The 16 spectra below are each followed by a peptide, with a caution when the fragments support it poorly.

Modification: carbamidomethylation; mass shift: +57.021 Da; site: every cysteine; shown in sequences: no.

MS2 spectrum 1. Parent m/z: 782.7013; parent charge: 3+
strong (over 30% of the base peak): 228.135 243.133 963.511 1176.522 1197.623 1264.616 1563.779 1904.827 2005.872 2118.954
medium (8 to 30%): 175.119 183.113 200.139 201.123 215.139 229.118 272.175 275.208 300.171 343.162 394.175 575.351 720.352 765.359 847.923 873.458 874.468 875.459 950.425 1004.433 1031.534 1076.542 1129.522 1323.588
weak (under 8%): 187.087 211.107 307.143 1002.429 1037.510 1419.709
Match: LNLTSVQDREICCYSISCK
Estimated probability: 90%
Modifications: only the fixed ones
Formula: C96H160N28O34S3
Mass error: +0.3 ppm
Bond coverage: 5 of 18
Peak annotations: a2 (200.139), b2-NH3 (211.107), b2 (228.135), y2 (307.143), int(VQD) (343.162), y3 (394.175), y15 (1904.827), y16 (2005.872), y17 (2118.954)

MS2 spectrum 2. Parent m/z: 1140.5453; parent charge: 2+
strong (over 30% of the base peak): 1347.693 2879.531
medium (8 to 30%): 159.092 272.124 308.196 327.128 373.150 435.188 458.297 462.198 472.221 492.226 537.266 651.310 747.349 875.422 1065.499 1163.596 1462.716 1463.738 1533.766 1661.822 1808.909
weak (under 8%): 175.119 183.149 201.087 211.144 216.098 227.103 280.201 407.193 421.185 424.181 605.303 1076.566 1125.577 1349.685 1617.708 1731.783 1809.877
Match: DAWVFGAADPSSGTASLMELVR
Estimated probability: 90%
Modifications: none
Formula: C100H154N26O33S
Mass error: -5.8 ppm
Bond coverage: 9 of 21
Peak annotations: imm(W) (159.092), y1 (175.119), int(PSS) (272.124), b3 (373.150), b4 (472.221), b7 (747.349), y10 (1076.566), y11 (1163.596), y13 (1347.693), y14 (1462.716), y15 (1533.766), y17 (1661.822), y18 (1808.909)

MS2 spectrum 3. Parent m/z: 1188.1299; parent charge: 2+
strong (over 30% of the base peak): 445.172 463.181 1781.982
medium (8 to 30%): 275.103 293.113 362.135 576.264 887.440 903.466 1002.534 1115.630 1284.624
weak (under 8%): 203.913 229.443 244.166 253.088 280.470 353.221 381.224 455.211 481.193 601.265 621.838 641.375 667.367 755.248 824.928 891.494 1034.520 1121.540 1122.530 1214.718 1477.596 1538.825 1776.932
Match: [+42.0106]-SYSTLPLDELVLVFDFLHPK
Estimated probability: 90%
Modifications: acetylation on the N-terminus
Formula: C114H171N23O32
Mass error: -0.3 ppm
Bond coverage: 9 of 19
Peak annotations: y2 (244.166), b2-H2O (275.103), b2 (293.113), b3-H2O (362.135), y3 (381.224), int(PLDE) (455.211), b4-H2O (463.181), b4 (481.193), b5-H2O (576.264), y5 (641.375), int(PLDELV) (667.367), y15(2+) (891.494), y7 (903.466), y8 (1002.534), y9 (1115.630), y15 (1781.982)

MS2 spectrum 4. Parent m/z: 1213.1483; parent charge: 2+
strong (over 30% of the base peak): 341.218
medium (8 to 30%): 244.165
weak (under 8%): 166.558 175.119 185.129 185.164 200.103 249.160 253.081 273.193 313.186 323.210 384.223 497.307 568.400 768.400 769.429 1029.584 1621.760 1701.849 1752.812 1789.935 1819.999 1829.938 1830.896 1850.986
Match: ALAQLVEDEDALQFLSDIIPPK
Estimated probability: 90%
Modifications: none
Formula: C110H177N25O36
Mass error: +1.3 ppm
Bond coverage: 5 of 21
Peak annotations: b2 (185.129), int(AQ) (200.103), y2 (244.165), int(LAQ) (313.186), y3 (341.218), b4 (384.223), b5 (497.307)

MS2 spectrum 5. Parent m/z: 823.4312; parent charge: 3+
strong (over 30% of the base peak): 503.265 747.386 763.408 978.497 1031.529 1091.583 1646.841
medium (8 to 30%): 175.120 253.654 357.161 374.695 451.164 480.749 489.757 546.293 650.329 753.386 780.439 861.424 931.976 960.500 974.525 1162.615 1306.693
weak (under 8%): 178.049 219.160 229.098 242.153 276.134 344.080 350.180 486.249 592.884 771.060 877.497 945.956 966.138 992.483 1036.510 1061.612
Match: IGDHNLLSQIAFQGLNPFPMQK
Estimated probability: 90%
Modifications: none
Formula: C112H174N30O31S
Mass error: +1.4 ppm
Bond coverage: 10 of 21
Peak annotations: int(PM) (229.098), int(FQ) (276.134), int(PMQ) (357.161), b9-H2O(2+) (480.749), b9(2+) (489.757), y4 (503.265), b10(2+) (546.293), b6 (650.329), y6 (747.386), b7 (763.408), y7 (861.424), b9-H2O (960.500), y8 (974.525), b9 (978.497), y9 (1031.529), b10 (1091.583), b11 (1162.615)

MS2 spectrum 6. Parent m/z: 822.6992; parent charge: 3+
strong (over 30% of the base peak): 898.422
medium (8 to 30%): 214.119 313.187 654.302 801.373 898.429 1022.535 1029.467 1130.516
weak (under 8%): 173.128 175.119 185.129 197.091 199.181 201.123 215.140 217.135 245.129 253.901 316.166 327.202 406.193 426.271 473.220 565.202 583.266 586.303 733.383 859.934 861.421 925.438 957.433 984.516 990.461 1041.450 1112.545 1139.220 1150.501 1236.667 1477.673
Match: VNVICFQECWTMPFAFCTR
Estimated probability: 99%
Modifications: only the fixed ones
Formula: C110H160N28O29S4
Mass error: -1.3 ppm
Bond coverage: 14 of 18
Peak annotations: y1 (175.119), b2-NH3 (197.091), b2 (214.119), int(PF-CO) (217.135), int(PF) (245.129), b3 (313.187), int(PFA) (316.166), int(NVI) (327.202), b4 (426.271), y4 (583.266), b5 (586.303), y5 (654.302), y6 (801.373), b7 (861.421), y7 (898.422), b8 (990.461), y8 (1029.467), y9 (1130.516), b9 (1150.501)

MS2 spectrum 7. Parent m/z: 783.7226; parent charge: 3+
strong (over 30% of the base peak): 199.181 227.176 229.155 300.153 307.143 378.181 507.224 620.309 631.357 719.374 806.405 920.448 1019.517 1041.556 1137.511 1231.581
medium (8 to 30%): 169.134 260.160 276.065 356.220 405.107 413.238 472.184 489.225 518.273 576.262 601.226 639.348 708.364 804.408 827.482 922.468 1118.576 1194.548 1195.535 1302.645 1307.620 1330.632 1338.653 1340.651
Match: LKQGGFPVCDEVVNSVIEACK
Estimated probability: 99%
Modifications: only the fixed ones
Formula: C101H165N27O33S2
Mass error: -1.9 ppm
Bond coverage: 11 of 20
Peak annotations: int(CD) (276.065), y2 (307.143), y3 (378.181), int(CDE) (405.107), int(VIEA) (413.238), int(PVCD) (472.184), y4 (507.224), int(PVCDE) (601.226), y5 (620.309), b6 (631.357), y6 (719.374), y7 (806.405), b8 (827.482), y8 (920.448), y9 (1019.517), y10 (1118.576), b11 (1231.581), a12 (1302.645), b12 (1330.632)

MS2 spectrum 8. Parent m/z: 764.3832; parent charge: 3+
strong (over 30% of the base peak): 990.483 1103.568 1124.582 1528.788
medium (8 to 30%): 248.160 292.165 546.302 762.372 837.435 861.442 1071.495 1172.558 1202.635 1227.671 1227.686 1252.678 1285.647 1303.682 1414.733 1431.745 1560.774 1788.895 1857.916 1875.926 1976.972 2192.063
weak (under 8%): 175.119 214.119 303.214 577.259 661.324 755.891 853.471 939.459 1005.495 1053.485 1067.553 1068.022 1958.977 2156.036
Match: VGGTTSDIEQTVIEVTDNEKR
Estimated probability: 99%
Modifications: none
Formula: C94H159N27O39
Mass error: -0.5 ppm
Bond coverage: 19 of 20
Peak annotations: y1 (175.119), b3 (214.119), y2 (303.214), y4 (546.302), y5 (661.324), y6 (762.372), y14(2+) (837.435), y7 (861.442), y8 (990.483), y19(2+) (1068.022), b11-H2O (1071.495), y9 (1103.568), y10 (1202.635), y11 (1303.682), y12 (1431.745), y13 (1560.774), y15 (1788.895), y16-H2O (1857.916), y16 (1875.926), y17-H2O (1958.977), y17 (1976.972), y20 (2192.063)

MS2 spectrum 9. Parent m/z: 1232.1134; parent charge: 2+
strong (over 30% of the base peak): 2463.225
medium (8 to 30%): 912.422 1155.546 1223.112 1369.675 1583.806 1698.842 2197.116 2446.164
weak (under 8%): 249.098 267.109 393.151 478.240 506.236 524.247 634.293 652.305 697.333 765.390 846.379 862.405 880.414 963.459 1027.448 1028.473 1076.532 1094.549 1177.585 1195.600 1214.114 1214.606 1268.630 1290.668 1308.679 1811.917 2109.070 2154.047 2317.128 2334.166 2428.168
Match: EHSGLQLDTLTLKDTNCQVYK
Estimated probability: 99%
Modifications: only the fixed ones
Formula: C105H171N29O37S
Mass error: +0.4 ppm
Bond coverage: 14 of 20
Peak annotations: b2-H2O (249.098), b2 (267.109), b4-H2O (393.151), b5-H2O (506.236), b5 (524.247), b6-H2O (634.293), b6 (652.305), y5 (697.333), b7 (765.390), b8-H2O (862.405), b8 (880.414), y7 (912.422), b9-H2O (963.459), y8 (1027.448), b10-H2O (1076.532), b10 (1094.549), y9 (1155.546), b11-H2O (1177.585), b11 (1195.600), precursor-H2O(2+) (1223.112), y10 (1268.630), b12-H2O (1290.668), b12 (1308.679), y11 (1369.675), y13 (1583.806), y14 (1698.842), y15 (1811.917), b19 (2154.047), y19 (2197.116), b20 (2317.128), y20 (2334.166), precursor (2463.225)

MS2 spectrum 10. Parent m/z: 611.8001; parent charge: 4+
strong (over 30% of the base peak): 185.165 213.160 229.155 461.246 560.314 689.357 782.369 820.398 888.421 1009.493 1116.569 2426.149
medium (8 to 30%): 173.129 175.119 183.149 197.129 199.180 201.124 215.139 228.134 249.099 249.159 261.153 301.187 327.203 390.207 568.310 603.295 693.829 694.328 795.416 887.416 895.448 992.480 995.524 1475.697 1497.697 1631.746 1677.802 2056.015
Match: QHAEDTSDKELKEIMEVAQSR
Estimated probability: 90%
Modifications: none
Formula: C100H166N30O39S
Mass error: +2.6 ppm
Bond coverage: 6 of 20
Peak annotations: y1 (175.119), b2-NH3 (249.099), y3 (390.207), y4 (461.246), y5 (560.314), y6 (689.357), y7 (820.398)

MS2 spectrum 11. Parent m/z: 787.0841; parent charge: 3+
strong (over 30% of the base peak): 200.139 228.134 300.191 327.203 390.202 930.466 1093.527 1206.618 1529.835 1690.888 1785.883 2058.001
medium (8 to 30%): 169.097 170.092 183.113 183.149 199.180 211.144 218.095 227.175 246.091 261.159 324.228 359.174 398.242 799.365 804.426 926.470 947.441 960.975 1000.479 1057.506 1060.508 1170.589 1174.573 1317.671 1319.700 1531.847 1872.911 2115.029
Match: NLVAMTAEPLLLYPTHYIGDK
Estimated probability: 90%
Modifications: none
Formula: C109H171N25O31S
Mass error: +0.5 ppm
Bond coverage: 8 of 20
Peak annotations: a2 (200.139), b2 (228.134), int(PLL) (324.228), b3 (327.203), b4 (398.242), y8 (930.466), y9 (1093.527), y10 (1206.618), y11 (1319.700), y13 (1529.835)

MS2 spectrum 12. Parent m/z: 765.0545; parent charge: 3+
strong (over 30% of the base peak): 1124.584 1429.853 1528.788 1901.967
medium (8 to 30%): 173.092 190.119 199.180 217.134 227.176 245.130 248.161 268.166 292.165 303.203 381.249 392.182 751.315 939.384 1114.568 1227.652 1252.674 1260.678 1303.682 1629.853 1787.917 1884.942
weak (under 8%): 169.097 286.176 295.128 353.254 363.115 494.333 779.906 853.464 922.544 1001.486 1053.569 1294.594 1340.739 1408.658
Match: GPILINDNKDHLLDATGNPFE
Estimated probability: 90%
Modifications: none
Formula: C101H157N27O34
Mass error: +1.3 ppm
Bond coverage: 8 of 20
Peak annotations: b3 (268.166), y2 (295.128), a4 (353.254), b4 (381.249), y3 (392.182), b5 (494.333), b14(2+) (779.906), b15 (1629.853), b17 (1787.917), b18-NH3 (1884.942), b18 (1901.967)

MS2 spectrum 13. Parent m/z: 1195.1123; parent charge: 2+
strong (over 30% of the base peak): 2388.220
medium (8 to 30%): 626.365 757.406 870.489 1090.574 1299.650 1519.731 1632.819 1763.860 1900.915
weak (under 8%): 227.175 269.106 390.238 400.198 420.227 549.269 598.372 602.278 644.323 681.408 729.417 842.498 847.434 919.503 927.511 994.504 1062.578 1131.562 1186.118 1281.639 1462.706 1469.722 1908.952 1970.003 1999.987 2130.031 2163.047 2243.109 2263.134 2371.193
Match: LLYVHMLGYPAHFGQLECLK
Estimated probability: 99%
Modifications: only the fixed ones
Formula: C112H169N27O27S2
Mass error: -0.9 ppm
Bond coverage: 15 of 19
Peak annotations: b2 (227.175), int(HM) (269.106), b3 (390.238), int(YVH) (400.198), y3 (420.227), y4 (549.269), a5 (598.372), b5 (626.365), b6 (757.406), a7 (842.498), y7 (847.434), b7 (870.489), b8 (927.511), y8 (994.504), a9 (1062.578), b9 (1090.574), y9 (1131.562), y11-H2O (1281.639), y11 (1299.650), y12 (1462.706), y13 (1519.731), y14 (1632.819), y15 (1763.860), y16 (1900.915), b17 (1970.003), y17 (1999.987), b18 (2130.031), y18 (2163.047), b19 (2243.109)

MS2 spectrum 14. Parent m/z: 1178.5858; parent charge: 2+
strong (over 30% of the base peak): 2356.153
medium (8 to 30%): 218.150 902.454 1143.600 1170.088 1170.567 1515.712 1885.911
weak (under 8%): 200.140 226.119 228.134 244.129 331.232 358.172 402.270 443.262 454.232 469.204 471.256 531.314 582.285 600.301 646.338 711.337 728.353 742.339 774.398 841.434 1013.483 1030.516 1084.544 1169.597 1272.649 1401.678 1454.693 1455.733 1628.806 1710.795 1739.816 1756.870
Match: DKNIEQLNEELQQQDEAIAK
Estimated probability: 99%
Modifications: none
Formula: C98H162N28O39
Mass error: +0.7 ppm
Bond coverage: 17 of 19
Peak annotations: y2-H2O (200.140), y2 (218.150), b2-H2O (226.119), int(NI) (228.134), b2 (244.129), y3 (331.232), b3 (358.172), y4 (402.270), a4 (443.262), b4-NH3 (454.232), b4 (471.256), y5 (531.314), b5-H2O (582.285), b5 (600.301), y6 (646.338), b6-NH3 (711.337), b6 (728.353), y7 (774.398), b7 (841.434), y8 (902.454), b17(2+) (1013.483), y9 (1030.516), y10 (1143.600), precursor-H2O(2+) (1169.597), precursor-NH3(2+) (1170.088), y11 (1272.649), y12 (1401.678), b12 (1454.693), y13 (1515.712), y14 (1628.806), y15-NH3 (1739.816), y15 (1756.870), y16 (1885.911), precursor (2356.153)

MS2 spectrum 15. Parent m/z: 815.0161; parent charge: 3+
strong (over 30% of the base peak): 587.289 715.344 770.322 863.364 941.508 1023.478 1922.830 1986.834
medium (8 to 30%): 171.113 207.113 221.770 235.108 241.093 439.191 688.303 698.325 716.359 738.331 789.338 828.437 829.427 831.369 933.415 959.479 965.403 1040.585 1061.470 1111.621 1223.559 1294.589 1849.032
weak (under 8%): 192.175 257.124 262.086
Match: GGSGPTGGFWGGQNCPAGM[+15.9949]TSCRK
Estimated probability: 60%
Runners-up: something else (40%)
Peak annotations: b4-H2O (241.093), b6-H2O (439.191), y14(2+) (770.322), y15-CH4SO(2+) (831.369), y15(2+) (863.364), y17-CH4SO(2+) (933.415), y17(2+) (965.403), y9 (1023.478), y18-CH4SO (1922.830), y18 (1986.834)

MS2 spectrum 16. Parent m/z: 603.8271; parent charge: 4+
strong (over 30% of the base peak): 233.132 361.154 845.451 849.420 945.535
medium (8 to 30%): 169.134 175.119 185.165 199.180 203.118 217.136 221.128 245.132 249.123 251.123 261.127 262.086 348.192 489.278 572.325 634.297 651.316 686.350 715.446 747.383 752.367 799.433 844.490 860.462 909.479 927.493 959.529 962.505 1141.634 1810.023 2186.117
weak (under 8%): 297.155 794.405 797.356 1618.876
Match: IIIDSHDPKLPEGTIVDMYKK
Estimated probability: 60%
Runners-up: something else (40%)
Peak annotations: a2 (199.180), b7 (794.405), y16-NH3(2+) (927.493), y14 (1618.876), y19 (2186.117)

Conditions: The sample was prepared from Nematostella vectensis. The digesting enzyme was trypsin. Acquisition was done on Q Exactive. The peak lists were processed by MaxQuant, which moves fragments of known charge to their 1+ m/z.